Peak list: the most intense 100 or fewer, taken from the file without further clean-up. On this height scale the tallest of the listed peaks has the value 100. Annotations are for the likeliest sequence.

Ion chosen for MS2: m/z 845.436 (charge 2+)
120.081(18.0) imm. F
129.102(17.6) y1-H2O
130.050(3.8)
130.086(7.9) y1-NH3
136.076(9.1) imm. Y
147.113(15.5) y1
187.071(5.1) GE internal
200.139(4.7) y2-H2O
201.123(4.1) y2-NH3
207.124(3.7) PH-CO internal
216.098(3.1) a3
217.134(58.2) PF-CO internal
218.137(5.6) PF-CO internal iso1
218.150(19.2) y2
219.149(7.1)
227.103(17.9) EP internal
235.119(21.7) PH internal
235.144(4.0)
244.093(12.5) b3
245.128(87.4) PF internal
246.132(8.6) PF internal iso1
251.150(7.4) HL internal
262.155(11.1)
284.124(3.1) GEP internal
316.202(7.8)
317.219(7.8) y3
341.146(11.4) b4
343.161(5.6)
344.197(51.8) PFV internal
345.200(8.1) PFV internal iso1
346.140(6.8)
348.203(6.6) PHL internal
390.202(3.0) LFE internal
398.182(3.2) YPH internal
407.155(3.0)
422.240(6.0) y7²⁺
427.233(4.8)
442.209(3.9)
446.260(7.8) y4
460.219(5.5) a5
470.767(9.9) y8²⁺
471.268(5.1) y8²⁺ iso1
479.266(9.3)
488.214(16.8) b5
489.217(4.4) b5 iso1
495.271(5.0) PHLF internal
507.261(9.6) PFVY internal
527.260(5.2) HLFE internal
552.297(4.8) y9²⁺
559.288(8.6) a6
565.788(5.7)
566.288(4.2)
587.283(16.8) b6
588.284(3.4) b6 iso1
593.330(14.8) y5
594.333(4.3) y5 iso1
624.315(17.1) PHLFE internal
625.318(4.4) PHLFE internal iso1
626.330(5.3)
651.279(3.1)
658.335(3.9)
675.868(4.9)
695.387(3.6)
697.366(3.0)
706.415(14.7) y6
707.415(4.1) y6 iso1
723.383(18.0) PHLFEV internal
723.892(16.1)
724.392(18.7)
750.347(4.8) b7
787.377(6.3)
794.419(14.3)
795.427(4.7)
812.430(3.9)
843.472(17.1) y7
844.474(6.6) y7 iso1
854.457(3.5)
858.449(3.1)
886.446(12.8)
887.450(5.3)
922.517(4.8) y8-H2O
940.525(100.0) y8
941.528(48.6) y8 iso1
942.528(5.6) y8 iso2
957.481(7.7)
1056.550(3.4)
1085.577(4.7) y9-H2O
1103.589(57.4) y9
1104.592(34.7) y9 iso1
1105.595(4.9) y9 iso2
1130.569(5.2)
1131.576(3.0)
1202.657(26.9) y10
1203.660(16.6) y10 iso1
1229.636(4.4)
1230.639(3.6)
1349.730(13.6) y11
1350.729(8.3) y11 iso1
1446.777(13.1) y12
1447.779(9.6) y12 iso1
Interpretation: GGEPFVYPHLFEVAK (prob. 99%)
Modifications: none
Molecular formula: C82H116N18O21
Calculated monoisotopic mass: 1688.8562 Da
Matched intensity: 82%
Organism: Coprothermobacter proteolyticus
Precursor neutral mass: 1688.857 Da
Peptide ends: one end was not made by the enzyme
Residues the ladder does not order: G1-E3

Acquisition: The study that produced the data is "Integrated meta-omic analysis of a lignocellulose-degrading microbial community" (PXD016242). Sample details: organism: SEM1b microbial consortium (Ruminiclostridium thermocellum, Coprothermobacter proteolyticus, Methanothermobacter thermautotrophicus and others); material: cells from culture; medium: spruce cellulose medium; time: 38 h. Digestion enzyme: trypsin. Acquisition: HCD on Q Exactive.